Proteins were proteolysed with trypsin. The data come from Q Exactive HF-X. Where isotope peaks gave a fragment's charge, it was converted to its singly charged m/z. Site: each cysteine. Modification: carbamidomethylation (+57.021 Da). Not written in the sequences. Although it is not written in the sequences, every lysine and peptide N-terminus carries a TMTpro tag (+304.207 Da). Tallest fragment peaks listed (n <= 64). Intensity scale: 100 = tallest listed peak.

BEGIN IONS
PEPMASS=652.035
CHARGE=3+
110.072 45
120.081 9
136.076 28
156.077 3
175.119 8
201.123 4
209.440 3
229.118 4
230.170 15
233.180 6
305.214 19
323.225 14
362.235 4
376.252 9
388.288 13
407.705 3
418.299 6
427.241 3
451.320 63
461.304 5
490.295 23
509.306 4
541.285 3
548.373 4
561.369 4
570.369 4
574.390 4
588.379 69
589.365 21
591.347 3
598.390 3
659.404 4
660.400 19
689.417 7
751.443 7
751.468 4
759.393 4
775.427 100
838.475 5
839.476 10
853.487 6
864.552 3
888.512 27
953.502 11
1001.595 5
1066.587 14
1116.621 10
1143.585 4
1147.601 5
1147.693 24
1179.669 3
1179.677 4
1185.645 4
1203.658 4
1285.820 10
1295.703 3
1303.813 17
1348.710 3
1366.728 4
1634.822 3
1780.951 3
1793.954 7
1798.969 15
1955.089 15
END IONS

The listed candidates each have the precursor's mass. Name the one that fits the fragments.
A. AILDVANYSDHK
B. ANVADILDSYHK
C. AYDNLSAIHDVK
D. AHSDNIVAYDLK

Answer: B

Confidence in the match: 0.99
Peak identities: Imm-H (110.072); Imm-Y (136.076); DI-CO internal (201.123); DI internal (229.118); tag ion (305.214); b1 (376.252); y1 (451.320); b2 (490.295); a3 (561.369); y2-H2O (570.369); y2 (588.379); b3 (589.365); b4 (660.400); y3 (751.443); b5 (775.427); y4 (838.475); b6 (888.512); y5 (953.502); b7 (1001.595); y6 (1066.587); b8 (1116.621); y7 (1179.669); b9-H2O (1185.645); b9 (1203.658); b10-H2O (1348.710); b10 (1366.728)